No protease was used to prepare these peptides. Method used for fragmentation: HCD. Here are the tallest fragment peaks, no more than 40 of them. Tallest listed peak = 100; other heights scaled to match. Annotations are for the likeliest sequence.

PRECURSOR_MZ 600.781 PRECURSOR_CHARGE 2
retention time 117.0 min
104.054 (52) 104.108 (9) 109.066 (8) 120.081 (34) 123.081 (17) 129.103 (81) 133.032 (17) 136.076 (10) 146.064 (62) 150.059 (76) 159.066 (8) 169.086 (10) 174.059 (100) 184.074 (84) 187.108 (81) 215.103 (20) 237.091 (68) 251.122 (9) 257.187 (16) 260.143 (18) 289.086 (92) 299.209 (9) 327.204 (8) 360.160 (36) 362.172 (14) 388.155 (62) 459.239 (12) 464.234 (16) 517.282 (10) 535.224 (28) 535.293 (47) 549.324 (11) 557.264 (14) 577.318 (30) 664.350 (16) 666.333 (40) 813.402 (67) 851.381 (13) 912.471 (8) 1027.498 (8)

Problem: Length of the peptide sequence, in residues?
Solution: The peptide has 10 residues.

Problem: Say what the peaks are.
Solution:
150.06	y1
237.09	y2
535.29	y5
666.33	y6
813.40	y7
912.47	y8
1027.50	y9
174.06	b1
289.09	b2
388.16	b3
535.22	b4
851.38	b7
517.28	y5-H2O
146.06	a1
360.16	a3
187.11	DV-CO internal
215.10	DV internal
260.14	MK internal
299.21	KGL internal
362.17	DVF internal
464.23	FMKG internal
104.05	M immonium
120.08	F immonium

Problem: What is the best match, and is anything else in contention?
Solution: (ac)-MDVFMKGLSM
Confidence: 0.99

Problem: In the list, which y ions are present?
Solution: y1, y2, y5, y6, y7, y8 and y9.